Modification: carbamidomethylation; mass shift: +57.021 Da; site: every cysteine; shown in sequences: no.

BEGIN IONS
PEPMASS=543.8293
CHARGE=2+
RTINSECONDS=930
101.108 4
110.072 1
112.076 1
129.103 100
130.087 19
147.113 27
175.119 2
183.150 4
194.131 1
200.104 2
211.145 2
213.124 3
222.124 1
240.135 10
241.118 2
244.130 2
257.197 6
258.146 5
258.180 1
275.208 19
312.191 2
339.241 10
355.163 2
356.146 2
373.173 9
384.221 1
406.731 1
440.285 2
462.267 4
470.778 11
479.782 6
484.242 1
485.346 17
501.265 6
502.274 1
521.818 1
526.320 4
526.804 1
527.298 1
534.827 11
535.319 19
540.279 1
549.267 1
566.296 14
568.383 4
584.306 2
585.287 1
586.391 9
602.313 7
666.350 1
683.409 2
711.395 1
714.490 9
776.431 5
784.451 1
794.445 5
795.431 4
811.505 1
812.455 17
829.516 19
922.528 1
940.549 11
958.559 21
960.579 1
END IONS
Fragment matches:
147.113 → y1
275.208 → y2
485.346 → y4
586.391 → y5
714.490 → y6
829.516 → y7
958.559 → y8
479.782 → y8(2+)
258.146 → b2
373.173 → b3
501.265 → b4
602.313 → b5
812.455 → b7
406.731 → b7(2+)
940.549 → b8
470.778 → b8(2+)
129.103 → y1-18
130.087 → y1-17
257.197 → y2-18
258.180 → y2-17
568.383 → y5-18
811.505 → y7-18
240.135 → b2-18
241.118 → b2-17
355.163 → b3-18
356.146 → b3-17
484.242 → b4-17
584.306 → b5-18
585.287 → b5-17
794.445 → b7-18
795.431 → b7-17
462.267 → b8-17(2+)
101.108 → a1
534.827 → prec-18(2+)
535.319 → prec-17(2+)
183.150 → internal PI-28
211.145 → internal PI
244.130 → internal DK
312.191 → internal TPI
339.241 → internal PIK
440.285 → internal KTPI
Match: KEDKTPIKK, probability 90%
Modified residues: none | Molecular formula: C48H87N13O15 | Monoisotopic mass: 1085.6445 Da | Precursor error: -0.4 ppm | Backbone bonds with an ion: 7 of 8 | Species: Homo sapiens | Neutral mass: 1085.644 Da | Order not fixed by the main ion series: P6-I7

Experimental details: This one is from Homo sapiens. Conditions of this sample: material: cell line; strain: IOSE397. enzyme=trypsin. Fragmentation used: HCD.